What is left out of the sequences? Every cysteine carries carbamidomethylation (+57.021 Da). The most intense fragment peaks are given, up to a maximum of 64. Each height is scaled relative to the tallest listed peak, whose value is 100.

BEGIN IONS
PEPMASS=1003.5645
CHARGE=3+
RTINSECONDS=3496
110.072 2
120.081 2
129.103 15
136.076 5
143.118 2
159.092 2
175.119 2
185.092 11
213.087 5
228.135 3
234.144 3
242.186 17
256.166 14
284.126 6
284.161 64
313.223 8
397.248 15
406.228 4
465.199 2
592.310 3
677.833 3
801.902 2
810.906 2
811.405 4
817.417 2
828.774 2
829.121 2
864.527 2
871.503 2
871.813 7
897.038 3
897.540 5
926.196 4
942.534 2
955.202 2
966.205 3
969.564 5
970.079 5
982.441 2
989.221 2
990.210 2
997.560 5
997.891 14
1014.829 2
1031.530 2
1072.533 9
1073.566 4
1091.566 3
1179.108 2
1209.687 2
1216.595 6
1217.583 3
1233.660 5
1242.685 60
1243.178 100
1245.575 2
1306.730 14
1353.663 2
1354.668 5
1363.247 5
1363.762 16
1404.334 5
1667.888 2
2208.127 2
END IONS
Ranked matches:
  [+42.0106]-AAVLKPVLLGLRDAPVHGSPTGPGAWTASK, probability 0.90
Mods: acetylation on the N-terminus | Elemental formula: C137H222N38O38 | Precursor mass error: +3.6 ppm | Share of listed intensity explained: 75% | Bond coverage: 13 of 29 | Source protein: Programmed cell death protein 2-like (PDCD2L, Q9BRP1) | Position in protein: 2-31 | Measured neutral mass: 3007.672 Da | Order not shown by the fragments: A1-A2, P6-L9, G10-D13, A14-V16, G18-S19, P20-G22, P23-A25, T27-A28, S29-K30
Labelled peaks:
m/z 1243.178: y25++ M+1
m/z 284.161: b3+
m/z 1242.685: y25++
m/z 242.186: internal-LK
m/z 397.248: b4+
m/z 129.103: y1-H2O+
m/z 1306.730: y26++
m/z 997.891: prec-NH3+++
m/z 256.166: a3+
m/z 185.092: b2+
m/z 1072.533: y11+
m/z 1216.595: y13+
m/z 284.126: internal-DAP
m/z 1233.660: y25-H2O++
m/z 997.560: prec-H2O+++
m/z 1363.247: y27++
m/z 406.228: y4+
m/z 592.310: y5+
m/z 234.144: y2+
m/z 897.038: b17++
m/z 1353.663: y14+
m/z 817.417: y8+
m/z 159.092: imm W
m/z 110.072: imm H
m/z 1031.530: y21++
m/z 810.906: y17++
m/z 801.902: y17-H2O++

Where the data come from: Organism of origin: Homo sapiens. For digestion, trypsin was used. Tandem mass spectra were obtained by HCD.